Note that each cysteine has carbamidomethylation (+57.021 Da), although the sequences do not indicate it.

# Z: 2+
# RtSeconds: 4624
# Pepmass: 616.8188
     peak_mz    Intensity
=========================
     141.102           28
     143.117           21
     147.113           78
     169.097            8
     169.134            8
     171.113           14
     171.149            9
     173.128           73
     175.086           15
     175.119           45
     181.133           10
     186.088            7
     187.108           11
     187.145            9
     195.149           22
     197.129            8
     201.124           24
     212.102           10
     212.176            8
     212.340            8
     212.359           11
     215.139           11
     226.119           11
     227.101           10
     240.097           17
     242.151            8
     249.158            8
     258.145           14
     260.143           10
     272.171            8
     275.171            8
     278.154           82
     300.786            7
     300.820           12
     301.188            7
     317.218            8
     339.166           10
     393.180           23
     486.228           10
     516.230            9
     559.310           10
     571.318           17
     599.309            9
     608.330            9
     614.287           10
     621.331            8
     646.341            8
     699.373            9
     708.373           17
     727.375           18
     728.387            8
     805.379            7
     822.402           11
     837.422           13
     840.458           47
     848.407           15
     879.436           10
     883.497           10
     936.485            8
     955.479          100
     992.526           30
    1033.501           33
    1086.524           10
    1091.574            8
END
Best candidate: DVRDQLIDMK [confident]
PTMs: none
Elemental formula: C51H89N15O18S
Theoretical neutral mass: 1231.6231 Da
Precursor error: -0.0 ppm
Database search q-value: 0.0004
Residues whose order the peaks leave open: V2-D4
Fragment assignments:
147.11  y1
187.11  a2
260.14  y2-H2O
278.15  y2
393.18  y3
486.23  b4
559.31  y9++
614.29  b5
727.38  b6
840.46  b7
955.48  b8
1086.52  b9

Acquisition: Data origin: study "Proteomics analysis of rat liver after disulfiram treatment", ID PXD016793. Material from Rattus norvegicus was analysed. The sample: strain: Sprague-Dawley; material: liver; treatment: disulfiram; dose: 100 mg/kg body weight; medium: standard diet; time: 12 weeks. Digestion protease: trypsin. MS/MS on Q Exactive, fragmentation by HCD.